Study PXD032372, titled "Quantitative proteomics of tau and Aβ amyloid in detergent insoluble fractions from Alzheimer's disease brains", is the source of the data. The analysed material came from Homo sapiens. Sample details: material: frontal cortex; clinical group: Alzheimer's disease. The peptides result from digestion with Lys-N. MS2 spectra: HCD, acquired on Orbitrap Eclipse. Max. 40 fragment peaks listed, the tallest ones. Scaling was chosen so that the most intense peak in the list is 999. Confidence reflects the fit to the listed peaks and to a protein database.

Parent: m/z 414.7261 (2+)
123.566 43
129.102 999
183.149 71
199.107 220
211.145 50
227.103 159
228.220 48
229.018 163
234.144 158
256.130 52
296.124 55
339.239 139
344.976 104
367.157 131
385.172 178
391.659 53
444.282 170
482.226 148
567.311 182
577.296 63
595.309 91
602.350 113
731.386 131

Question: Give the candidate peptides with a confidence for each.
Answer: PESAPLKS, very high

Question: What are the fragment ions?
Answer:
234.144: y2
444.282: y4
602.350: y6
731.386: y7
227.103: b2
385.172: b4
482.226: b5
595.309: b6
296.124: b3-H2O
367.157: b4-H2O
577.296: b6-H2O
199.107: a2
567.311: a6
183.149: internal PL-CO
211.145: internal PL
256.130: internal SAP
339.239: internal PLK

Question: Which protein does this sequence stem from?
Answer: Cofilin-1 (CFL1, P23528), residues 106 to 113; number of other genes with the same peptide: 1.